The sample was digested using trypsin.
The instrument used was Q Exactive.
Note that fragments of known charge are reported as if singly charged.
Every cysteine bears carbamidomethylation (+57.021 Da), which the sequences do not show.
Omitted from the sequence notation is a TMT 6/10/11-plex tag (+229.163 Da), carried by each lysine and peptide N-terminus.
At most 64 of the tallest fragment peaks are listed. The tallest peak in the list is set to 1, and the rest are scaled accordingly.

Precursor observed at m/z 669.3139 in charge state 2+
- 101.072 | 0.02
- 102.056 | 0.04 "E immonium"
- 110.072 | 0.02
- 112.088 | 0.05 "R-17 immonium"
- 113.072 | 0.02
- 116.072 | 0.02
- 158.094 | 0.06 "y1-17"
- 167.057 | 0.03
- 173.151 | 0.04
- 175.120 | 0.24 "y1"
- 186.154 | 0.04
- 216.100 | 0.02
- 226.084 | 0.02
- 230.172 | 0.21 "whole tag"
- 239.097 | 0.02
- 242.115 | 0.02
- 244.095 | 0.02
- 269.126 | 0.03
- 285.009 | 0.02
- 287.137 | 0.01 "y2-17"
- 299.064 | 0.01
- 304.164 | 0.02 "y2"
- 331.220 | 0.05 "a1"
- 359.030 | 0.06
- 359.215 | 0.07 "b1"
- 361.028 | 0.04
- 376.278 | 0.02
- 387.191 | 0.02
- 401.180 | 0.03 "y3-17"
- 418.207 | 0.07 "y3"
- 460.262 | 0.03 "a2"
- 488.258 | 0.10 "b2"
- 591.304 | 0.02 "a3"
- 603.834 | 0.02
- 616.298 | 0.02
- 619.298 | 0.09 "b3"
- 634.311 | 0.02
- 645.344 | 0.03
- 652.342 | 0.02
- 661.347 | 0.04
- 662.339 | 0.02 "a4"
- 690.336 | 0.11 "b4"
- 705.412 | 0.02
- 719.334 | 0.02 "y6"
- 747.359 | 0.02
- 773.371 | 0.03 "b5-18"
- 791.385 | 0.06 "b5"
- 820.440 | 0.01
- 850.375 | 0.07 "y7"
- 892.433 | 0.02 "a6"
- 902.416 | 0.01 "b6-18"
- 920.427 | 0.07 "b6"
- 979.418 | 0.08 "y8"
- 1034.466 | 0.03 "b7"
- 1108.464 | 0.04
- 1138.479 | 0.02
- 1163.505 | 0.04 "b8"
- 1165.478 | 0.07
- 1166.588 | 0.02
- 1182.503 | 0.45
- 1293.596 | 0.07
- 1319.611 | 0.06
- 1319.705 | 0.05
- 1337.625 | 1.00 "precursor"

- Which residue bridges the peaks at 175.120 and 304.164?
  The spacing comes out at 129.044. That corresponds to glutamate (E), residue mass 129.043.

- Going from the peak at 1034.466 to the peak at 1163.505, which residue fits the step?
  Peak-to-peak difference 129.039; matches glutamate (E), residue mass 129.043.

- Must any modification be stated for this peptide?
  No, none to report.

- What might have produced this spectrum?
  EEMATENER (prob. 99%)